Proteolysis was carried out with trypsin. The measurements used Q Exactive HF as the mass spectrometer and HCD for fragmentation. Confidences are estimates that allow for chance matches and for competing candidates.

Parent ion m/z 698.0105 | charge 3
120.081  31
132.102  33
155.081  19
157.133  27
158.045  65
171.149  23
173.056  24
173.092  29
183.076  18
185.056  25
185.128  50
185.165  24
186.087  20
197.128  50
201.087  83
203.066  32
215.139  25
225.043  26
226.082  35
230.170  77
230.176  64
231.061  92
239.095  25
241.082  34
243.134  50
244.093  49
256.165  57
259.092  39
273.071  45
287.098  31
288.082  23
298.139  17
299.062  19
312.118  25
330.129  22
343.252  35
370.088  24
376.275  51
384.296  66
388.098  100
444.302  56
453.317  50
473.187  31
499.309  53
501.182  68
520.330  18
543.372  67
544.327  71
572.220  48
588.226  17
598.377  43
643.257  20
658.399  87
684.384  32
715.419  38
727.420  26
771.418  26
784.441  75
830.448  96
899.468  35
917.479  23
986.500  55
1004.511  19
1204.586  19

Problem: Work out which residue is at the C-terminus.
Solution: Leucine or isoleucine, symbol L/I.

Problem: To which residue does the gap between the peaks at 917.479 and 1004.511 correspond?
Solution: Subtraction gives 87.032, which matches the residue mass of serine (S) (87.032).

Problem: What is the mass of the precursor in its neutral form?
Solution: It comes to 2091.010 Da, via (m/z − 1.00728) × 3.

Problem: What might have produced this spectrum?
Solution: (+229.16)-ITVN(+0.98)GDSSAEAEELANEI, probability 99%

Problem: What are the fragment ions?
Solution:
mz,ion
132.102,y1
343.252,b1
444.302,b2
543.372,b3
658.399,b4
715.419,b5
830.448,b6
917.479,b7
1004.511,b8
1204.586,b10
243.134,y2-H2O
899.468,b7-H2O
986.500,b8-H2O
288.082,int(N(+0.98)GD)
312.118,int(EAE-H2O)
330.129,int(EAE)
230.170,intact tag